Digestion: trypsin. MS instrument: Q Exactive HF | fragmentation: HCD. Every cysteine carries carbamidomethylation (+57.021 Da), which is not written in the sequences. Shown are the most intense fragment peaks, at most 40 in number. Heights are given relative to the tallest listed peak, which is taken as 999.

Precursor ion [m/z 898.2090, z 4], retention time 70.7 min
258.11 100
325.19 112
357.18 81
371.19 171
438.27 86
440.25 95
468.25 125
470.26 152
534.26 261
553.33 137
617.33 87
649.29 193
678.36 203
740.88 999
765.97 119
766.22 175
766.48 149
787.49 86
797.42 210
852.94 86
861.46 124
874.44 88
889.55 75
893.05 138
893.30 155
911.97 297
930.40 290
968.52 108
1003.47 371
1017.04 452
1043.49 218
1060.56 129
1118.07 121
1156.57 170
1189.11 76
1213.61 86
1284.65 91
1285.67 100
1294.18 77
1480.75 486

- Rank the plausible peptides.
    AALDVFEQEPLAADSPLTQLPQVILGSHN[+0.9840]GSNTR - confident

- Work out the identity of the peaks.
  534.26 y5+, 649.29 y6+ +N[+0.9840], 930.40 y9+ +GSH, 1043.49 y10+ +L, 1156.57 y11+ +I, 1480.75 y14+ +PQV, 740.88 y14++, 797.42 y15++ +L, 861.46 y16++ +Q, 911.97 y17++ +T, 968.52 y18++ +L, 1017.04 y19++ +P, 678.36 y19+++, 1060.56 y20++ +S, 1118.07 y21++ +D, 1189.11 y23++ +AA, 1294.18 y25++ +PL, 371.19 b4+, 470.26 b5+ +V, 617.33 b6+ +F, 874.44 b8+ +EQ, 1003.47 b9+ +E, 1213.61 b11+ +PL, 1284.65 b12+ +A, 852.94 y16-NH3++, 1285.67 y25-NH3++, 258.11 int EQ, 325.19 int PQV, 438.27 int LPQV, 440.25 int PLTQ, 468.25 int QEPL, 553.33 int PLTQL

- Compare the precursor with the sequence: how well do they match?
  Error +0.2 ppm vs. calculated m/z 898.2088.

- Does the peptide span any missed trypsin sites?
  None present.

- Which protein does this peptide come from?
  D-isomer specific 2-hydroxyacid dehydrogenase family (slr2123, P73990), residues 260 to 293.

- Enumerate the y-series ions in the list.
  y5, y6, y9, y10, y11, y14, y15, y16, y17, y18, y19, y20, y21, y23 and y25.